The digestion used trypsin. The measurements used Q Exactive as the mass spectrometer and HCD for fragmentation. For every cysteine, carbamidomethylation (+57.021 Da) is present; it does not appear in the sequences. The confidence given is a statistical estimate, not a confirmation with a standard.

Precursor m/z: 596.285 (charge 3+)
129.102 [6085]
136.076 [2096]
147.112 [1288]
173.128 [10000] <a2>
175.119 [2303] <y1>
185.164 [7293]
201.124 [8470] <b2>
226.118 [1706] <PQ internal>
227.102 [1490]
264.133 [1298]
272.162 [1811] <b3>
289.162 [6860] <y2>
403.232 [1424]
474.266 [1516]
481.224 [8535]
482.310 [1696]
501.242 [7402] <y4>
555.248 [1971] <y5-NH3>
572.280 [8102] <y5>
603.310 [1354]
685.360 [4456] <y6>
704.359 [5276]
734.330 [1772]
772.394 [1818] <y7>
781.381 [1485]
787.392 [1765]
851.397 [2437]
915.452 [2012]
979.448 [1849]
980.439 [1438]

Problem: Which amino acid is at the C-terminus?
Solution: Arginine [R].

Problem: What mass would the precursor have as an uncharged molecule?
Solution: With 1.00728 as the proton mass, (m/z − 1.00728) × 3 = 1785.833 Da.

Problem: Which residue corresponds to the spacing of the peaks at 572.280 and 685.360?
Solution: Delta = 113.080; match: leucine or isoleucine (L/I) (residue mass 113.084).

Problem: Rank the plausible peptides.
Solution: TVAPQGQDM[Oxidation]ASIAPDNR - firm, 99%